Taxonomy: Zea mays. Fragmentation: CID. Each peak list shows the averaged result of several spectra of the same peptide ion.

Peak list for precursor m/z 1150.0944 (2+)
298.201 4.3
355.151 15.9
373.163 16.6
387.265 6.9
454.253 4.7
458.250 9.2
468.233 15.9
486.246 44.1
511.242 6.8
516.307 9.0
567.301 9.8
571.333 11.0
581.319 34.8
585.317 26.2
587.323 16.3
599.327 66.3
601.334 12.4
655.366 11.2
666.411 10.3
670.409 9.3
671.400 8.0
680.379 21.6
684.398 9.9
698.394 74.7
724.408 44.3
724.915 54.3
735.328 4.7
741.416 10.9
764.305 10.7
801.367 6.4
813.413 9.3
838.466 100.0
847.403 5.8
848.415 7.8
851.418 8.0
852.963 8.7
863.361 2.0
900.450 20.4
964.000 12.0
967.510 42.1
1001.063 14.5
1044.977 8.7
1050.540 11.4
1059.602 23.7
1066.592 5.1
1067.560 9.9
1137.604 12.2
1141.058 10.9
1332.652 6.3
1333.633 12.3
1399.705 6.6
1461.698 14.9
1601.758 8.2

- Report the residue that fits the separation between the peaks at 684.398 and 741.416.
  The observed gap, 57.018, agrees with the residue mass of glycine (G), 57.021.

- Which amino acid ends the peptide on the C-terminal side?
  Arginine [R].

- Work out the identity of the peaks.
  y3 387.265 | y4 516.307 | y6 684.398 | y7 741.416 | y8 838.466 | y9 967.510 | y10 1066.592 | y11 1137.604 | y13 1399.705 | y15 1601.758 | y15++ 801.367 | y18++ 964.000 | b4 373.163 | b5 486.246 | b6 599.327 | b7 698.394 | b8 813.413 | b9 900.450 | b13 1332.652 | b14 1461.698 | y7-NH3 724.408 | b4-H2O 355.151 | b5-H2O 468.233 | b6-H2O 581.319 | b7-H2O 680.379 | a5 458.250 | a6 571.333 | a7 670.409 | p-H2O++ 1141.058 | a7 isotope 671.400

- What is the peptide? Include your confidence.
  EATAILVN[Deamidated]SFDAVEPGPAEVLR - secure

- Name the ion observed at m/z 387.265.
  The identity of the m/z 387.265 peak is y3: the last 3 residues (VLR), charge 1+.

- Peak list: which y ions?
  y3, y4, y6, y7, y8, y9, y10, y11, y13, y15 and y18.

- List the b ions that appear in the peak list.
  b4, b5, b6, b7, b8, b9, b13 and b14.